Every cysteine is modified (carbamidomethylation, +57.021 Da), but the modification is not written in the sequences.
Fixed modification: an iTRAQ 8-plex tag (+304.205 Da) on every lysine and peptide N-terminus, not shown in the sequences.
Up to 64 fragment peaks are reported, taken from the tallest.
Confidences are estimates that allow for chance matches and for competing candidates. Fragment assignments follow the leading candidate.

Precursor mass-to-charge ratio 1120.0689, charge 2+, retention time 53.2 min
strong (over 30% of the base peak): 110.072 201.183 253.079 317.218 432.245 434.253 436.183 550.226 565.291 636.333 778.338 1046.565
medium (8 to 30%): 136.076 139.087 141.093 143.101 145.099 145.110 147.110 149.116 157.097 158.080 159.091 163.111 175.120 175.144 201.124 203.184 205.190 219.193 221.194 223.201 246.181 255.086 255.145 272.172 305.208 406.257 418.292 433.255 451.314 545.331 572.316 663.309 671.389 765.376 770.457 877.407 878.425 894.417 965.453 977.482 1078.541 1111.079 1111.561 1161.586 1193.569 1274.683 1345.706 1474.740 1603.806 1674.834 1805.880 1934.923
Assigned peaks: 434.253 b1 | 1046.565 y9 | 565.291 b2 | 636.333 b3 | 894.417 b5 | 272.172 y2 | 765.376 b4 | 1193.569 b8 | 1161.586 y10 | 965.453 b6 | 1805.880 y16 | 175.120 y1 | 572.316 y5 | 1345.706 y12 | 255.145 y2-NH3 | 1674.834 y15 | 1474.740 y13 | 770.457 y7 | 1274.683 y11 | 1603.806 y14 | 1111.561 precursor-NH3++ | 671.389 y6 | 406.257 a1 | 1078.541 b7 | 1111.079 precursor-H2O++
Interpretation: EMAEEALDFEVVSNVPR (prob. 0.99)
Explained intensity: 38%
Backbone bonds with an ion: 13 of 16
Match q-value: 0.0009
Species: Penaeus vannamei
Precursor neutral mass: 2238.123 Da

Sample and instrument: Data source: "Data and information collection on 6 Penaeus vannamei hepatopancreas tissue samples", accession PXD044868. This sample is of Penaeus vannamei origin. Recorded for this sample: material: hepatopancreas; treatment: white spot syndrome virus infection; time: 12 h post infection. The digest was prepared with trypsin. MS/MS acquired on Q Exactive HF.